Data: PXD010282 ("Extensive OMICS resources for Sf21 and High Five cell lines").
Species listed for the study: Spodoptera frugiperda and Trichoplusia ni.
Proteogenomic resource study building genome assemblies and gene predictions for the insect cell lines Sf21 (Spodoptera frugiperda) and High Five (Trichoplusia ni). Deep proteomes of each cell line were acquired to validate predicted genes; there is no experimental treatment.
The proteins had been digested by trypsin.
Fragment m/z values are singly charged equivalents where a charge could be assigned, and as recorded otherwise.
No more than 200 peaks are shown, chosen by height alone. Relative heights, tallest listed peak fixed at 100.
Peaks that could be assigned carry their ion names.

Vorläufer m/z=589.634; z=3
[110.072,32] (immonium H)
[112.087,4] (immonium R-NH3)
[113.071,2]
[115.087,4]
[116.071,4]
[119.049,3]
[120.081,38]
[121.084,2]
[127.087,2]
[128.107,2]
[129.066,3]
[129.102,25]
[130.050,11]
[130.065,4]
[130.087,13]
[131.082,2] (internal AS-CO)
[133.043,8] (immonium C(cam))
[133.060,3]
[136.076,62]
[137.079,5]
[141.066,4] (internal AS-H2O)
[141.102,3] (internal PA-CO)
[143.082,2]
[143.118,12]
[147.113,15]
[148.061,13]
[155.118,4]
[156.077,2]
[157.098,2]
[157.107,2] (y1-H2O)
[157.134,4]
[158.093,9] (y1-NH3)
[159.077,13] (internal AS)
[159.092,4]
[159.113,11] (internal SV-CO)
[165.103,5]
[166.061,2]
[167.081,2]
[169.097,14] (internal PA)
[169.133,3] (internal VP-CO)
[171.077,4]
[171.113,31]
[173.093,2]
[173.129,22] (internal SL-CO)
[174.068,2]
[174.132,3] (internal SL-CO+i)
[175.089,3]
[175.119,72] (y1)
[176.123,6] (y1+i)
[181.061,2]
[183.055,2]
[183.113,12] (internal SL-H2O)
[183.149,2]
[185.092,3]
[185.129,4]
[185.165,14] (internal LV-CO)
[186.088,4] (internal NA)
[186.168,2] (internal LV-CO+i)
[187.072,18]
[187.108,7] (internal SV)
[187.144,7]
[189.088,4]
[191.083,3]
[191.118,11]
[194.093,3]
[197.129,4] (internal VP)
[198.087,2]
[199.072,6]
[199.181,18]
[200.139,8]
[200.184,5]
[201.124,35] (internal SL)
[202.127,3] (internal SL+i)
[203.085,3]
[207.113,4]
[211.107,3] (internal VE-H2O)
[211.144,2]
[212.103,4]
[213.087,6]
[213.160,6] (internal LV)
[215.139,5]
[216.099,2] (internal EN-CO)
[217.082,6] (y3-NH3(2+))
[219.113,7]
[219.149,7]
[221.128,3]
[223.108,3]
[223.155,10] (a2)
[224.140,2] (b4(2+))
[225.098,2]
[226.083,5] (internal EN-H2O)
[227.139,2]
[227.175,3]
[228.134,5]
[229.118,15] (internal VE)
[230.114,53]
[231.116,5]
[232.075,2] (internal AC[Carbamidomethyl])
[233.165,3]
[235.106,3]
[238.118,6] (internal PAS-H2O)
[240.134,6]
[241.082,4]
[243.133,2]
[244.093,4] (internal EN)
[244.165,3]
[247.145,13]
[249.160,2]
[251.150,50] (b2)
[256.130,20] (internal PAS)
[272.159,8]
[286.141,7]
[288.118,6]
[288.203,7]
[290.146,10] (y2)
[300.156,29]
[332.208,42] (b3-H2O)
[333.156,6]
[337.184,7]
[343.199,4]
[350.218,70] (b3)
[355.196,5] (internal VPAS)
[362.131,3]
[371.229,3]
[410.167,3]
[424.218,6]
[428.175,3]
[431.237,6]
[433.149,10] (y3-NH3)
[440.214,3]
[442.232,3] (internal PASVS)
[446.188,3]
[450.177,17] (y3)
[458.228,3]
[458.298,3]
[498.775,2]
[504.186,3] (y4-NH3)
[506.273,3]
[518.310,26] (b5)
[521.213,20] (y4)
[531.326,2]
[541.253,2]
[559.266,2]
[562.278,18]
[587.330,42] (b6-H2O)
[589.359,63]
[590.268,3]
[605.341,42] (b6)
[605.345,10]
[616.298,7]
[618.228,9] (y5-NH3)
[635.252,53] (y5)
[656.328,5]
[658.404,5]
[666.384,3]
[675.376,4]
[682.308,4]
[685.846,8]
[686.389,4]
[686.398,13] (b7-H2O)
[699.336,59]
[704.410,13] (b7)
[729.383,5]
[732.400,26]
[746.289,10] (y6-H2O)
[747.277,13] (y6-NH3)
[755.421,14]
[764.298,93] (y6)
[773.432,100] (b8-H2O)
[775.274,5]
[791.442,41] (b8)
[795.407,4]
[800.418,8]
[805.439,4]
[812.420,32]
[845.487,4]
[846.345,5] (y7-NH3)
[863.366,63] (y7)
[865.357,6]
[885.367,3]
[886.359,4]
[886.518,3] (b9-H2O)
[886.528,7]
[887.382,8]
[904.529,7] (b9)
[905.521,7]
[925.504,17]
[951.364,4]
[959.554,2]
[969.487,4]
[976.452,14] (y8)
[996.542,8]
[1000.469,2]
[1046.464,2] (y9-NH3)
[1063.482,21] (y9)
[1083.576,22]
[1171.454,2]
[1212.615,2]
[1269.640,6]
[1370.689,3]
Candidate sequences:
  HLVPASVSLVENAC[Carbamidomethyl]DR | 99%
Chemical formula: C74H123N23O25S; Monoisotopic mass: 1765.8781 Da; Explained intensity: 52%; Cleavages seen: 14 of 15; Source protein: Glycosyltransferase family 92 protein (SFRICE_029499, A0A2H1WBD4); Location: 226-241; Organism: Spodoptera frugiperda; Precursor neutral mass: 1765.880 Da